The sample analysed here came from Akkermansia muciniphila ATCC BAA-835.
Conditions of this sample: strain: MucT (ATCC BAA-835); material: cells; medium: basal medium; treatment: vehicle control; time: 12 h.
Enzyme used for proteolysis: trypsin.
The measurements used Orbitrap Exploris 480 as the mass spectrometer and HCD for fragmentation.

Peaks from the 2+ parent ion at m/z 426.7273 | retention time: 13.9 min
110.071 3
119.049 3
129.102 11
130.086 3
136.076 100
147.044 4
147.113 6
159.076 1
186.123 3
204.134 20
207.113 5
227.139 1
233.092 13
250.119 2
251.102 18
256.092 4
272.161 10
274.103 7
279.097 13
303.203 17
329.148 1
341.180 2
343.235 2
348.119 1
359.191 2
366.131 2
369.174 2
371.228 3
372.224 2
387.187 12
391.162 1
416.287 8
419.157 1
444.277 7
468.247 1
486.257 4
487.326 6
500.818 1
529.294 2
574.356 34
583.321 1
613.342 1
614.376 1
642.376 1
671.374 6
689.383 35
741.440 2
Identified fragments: y1 +K at 147.113; y2 +G at 204.134; y3 +V at 303.203; y4 +L at 416.287; y5 +A at 487.326; y6 +S at 574.356; y7 +D at 689.383; b2 +YD at 279.097; b3 +S at 366.131; y1-H2O at 129.102; y1-NH3 at 130.086; y2-H2O at 186.123; y7-H2O at 671.374; b3-H2O at 348.119; b4-H2O at 419.157; a2 at 251.102; int. SA at 159.076; int. DSA-H2O at 256.092; int. SAL at 272.161; int. DSA at 274.103; int. SALV at 371.228; int. DSAL at 387.187; imm(Y) at 136.076
Assignment: YDSALVGK
P(correct): 99%
Precursor error: +1.4 ppm | Bonds covered: 7 of 7 | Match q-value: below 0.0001 | Protein: Small ribosomal subunit protein uS7 (rpsG, B2UMU3) | Position in protein: 18-25 | Protein's organism: Akkermansia muciniphila | Neutral mass: 851.440 Da | Order taken from the database: none